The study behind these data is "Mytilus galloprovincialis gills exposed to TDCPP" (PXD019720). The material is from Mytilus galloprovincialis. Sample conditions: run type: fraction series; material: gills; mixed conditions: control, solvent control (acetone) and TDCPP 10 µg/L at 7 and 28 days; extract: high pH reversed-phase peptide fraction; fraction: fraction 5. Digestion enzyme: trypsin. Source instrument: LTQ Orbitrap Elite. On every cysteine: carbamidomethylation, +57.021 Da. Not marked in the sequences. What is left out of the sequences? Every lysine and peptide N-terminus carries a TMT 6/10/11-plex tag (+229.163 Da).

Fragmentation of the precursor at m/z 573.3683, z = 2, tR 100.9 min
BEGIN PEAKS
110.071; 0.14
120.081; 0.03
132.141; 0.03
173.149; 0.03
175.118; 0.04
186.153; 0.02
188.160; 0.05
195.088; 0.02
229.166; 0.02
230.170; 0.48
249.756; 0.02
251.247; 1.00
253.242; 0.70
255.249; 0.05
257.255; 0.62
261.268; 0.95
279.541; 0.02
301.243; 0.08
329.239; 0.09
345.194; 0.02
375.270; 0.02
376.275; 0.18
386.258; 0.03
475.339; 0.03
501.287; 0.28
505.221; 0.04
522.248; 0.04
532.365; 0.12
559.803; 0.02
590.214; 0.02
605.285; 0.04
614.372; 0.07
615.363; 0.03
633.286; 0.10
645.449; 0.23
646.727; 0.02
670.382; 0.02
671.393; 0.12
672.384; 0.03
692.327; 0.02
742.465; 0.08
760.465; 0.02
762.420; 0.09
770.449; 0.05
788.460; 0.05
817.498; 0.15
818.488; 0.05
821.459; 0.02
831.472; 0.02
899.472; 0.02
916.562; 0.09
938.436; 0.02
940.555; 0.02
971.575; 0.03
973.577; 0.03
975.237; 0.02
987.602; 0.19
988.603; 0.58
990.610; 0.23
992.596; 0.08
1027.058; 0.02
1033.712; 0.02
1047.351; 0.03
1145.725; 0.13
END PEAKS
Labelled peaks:
- 376.275: y(1) +K
- 475.339: y(2) +V
- 532.365: y(3) +G
- 645.449: y(4) +L
- 817.498: y(6) +GD
- 329.239: b(1) +V
- 386.258: b(2) +G
- 501.287: b(3) +D
- 614.372: b(4) +L
- 671.393: b(5) +G
- 742.465: y(5)-H2O
- 301.243: a(1)
- 1145.725: precursor
- 230.170: whole tag
Best match: VGDLGVK
Chance of being right: 99%
Modified residues: only the fixed ones; Elemental formula: C46[13C]8H94N10[15N]2O14; Intensity explained: 26%; Bond coverage: 6 of 6; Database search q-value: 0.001; Species: Mytilus galloprovincialis; Measured neutral mass: 1144.722 Da; Residues whose order the peaks leave open: none